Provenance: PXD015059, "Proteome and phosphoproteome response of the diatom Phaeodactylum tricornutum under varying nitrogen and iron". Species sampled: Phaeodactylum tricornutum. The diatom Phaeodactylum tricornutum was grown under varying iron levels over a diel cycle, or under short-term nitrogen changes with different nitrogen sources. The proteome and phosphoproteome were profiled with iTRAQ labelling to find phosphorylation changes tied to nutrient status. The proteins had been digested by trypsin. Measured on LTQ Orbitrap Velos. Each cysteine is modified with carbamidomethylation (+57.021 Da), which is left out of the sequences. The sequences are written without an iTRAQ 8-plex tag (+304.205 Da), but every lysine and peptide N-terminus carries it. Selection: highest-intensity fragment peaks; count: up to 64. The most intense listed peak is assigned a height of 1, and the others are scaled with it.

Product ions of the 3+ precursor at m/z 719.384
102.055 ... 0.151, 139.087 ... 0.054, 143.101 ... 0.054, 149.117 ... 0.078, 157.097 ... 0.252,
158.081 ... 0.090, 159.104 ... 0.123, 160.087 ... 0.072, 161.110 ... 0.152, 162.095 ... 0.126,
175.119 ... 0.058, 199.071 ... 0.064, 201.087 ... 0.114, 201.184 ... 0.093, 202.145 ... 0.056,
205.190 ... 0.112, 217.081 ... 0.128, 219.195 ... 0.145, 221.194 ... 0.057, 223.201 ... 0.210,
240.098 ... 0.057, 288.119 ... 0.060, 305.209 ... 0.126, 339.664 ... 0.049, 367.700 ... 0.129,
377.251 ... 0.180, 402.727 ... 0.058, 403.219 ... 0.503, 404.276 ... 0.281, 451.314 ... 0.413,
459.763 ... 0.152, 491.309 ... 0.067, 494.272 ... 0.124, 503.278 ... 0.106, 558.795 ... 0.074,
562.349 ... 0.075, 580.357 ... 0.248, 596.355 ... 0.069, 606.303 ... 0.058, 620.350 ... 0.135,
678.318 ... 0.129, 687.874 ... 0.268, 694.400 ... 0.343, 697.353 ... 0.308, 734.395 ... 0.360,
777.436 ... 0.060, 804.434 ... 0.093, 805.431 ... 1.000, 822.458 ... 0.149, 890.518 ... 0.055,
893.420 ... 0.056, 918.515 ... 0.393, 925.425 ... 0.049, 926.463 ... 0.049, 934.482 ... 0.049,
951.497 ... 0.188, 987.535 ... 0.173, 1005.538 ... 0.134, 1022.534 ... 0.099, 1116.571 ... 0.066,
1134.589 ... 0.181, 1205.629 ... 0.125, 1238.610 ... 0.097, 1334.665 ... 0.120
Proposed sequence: VSENALSEAEQNEK
Certainty: 99%
Elemental formula: C76[13C]14H150N24[15N]2O34; Intensity explained: 62%; Bond coverage: 13 of 13; Residues whose order the peaks leave open: none
Assignments: 451.314 -> y1, 580.357 -> y2, 694.400 -> y3, 822.458 -> y4, 951.497 -> y5, 1022.534 -> y6, 1238.610 -> y8, 404.276 -> b1, 491.309 -> b2, 620.350 -> b3, 734.395 -> b4, 805.431 -> b5, 918.515 -> b6, 1005.538 -> b7, 1134.589 -> b8, 1205.629 -> b9, 1334.665 -> b10, 562.349 -> y2-18, 402.727 -> y4-18^2+, 403.219 -> y4-17^2+, 934.482 -> y5-17, 987.535 -> b7-18, 1116.571 -> b8-18, 777.436 -> a5, 890.518 -> a6, 199.071 -> internal SE-18, 201.087 -> internal EA, 217.081 -> internal SE, 288.119 -> internal SEA, 102.055 -> immonium E, 305.209 -> tag ion